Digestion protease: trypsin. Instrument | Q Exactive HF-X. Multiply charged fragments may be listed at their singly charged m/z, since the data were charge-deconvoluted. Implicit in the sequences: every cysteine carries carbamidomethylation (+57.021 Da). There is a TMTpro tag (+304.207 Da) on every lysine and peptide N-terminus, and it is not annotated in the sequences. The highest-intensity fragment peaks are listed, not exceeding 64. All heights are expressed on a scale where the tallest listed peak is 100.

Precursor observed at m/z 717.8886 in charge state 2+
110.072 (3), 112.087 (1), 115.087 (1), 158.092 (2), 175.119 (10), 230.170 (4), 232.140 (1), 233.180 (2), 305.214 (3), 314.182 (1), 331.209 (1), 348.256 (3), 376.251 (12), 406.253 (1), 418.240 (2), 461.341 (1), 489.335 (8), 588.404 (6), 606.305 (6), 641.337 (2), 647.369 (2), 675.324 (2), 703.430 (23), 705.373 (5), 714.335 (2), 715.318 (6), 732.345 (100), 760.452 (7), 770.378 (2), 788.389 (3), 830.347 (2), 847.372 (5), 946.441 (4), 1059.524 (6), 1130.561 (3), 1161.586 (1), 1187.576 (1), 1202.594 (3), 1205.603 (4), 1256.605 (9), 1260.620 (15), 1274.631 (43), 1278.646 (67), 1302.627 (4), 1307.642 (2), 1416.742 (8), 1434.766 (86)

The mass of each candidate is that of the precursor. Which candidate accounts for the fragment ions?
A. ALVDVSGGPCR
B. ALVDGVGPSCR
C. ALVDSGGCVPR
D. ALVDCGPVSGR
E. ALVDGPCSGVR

The answer is E. Looking at matched b and y ions, we get 10 for A, 12 for B, 10 for C, 12 for D and 14 for E.

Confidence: 99%
What each peak is: y7 at 732.345 | precursor at 1434.766 | b4 at 703.430 | b1 at 376.251 | y1 at 175.119 | b2 at 489.335 | b5 at 760.452 | b3 at 588.404 | y10 at 1059.524 | y7-NH3 at 715.318 | y8 at 847.372 | y9 at 946.441 | cleaved tag at 305.214 | a1 at 348.256 | y6 at 675.324 | y1-NH3 at 158.092 | y4 at 418.240 | y8-NH3 at 830.347 | y7-H2O at 714.335 | b9 at 1161.586 | y3 at 331.209 | immonium R-NH3 at 112.087 | a2 at 461.341 | y3-NH3 at 314.182